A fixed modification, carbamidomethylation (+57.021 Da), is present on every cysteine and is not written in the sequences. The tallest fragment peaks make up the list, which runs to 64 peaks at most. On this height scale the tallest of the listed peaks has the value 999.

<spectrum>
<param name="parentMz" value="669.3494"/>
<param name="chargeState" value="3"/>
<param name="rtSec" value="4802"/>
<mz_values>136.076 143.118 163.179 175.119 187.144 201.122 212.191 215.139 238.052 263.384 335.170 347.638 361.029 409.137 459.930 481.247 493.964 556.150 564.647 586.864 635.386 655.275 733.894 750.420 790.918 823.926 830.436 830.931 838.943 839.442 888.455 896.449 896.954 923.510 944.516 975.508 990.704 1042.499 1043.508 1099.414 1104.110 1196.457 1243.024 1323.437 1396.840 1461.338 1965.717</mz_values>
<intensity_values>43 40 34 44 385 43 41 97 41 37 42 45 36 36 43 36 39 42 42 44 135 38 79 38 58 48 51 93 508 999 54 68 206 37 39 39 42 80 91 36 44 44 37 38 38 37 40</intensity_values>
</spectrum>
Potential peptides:
1. TLDPNSPRDFIDSFLIR (high)
Chemical formula: C90H140N24O28 | Calculated monoisotopic mass: 2005.0269 Da | Matched intensity: 57% | Cleavages seen: 5 of 16 | Residues whose order the peaks leave open: T1-L2, P4-I11, S13-I16
Marked peaks:
175.119 → y1
187.144 → a2
215.139 → b2
635.386 → y5
750.420 → y6
830.436 → y14-NH3++
830.931 → y14-NH3++ isotope
838.943 → y14++
839.442 → y14++ isotope
896.449 → y15++

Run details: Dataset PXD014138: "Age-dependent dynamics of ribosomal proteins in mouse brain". The sample was obtained from Mus musculus. The sample: strain: CD-1 IGS. Digestion of the proteins employed trypsin. The data come from Orbitrap Fusion.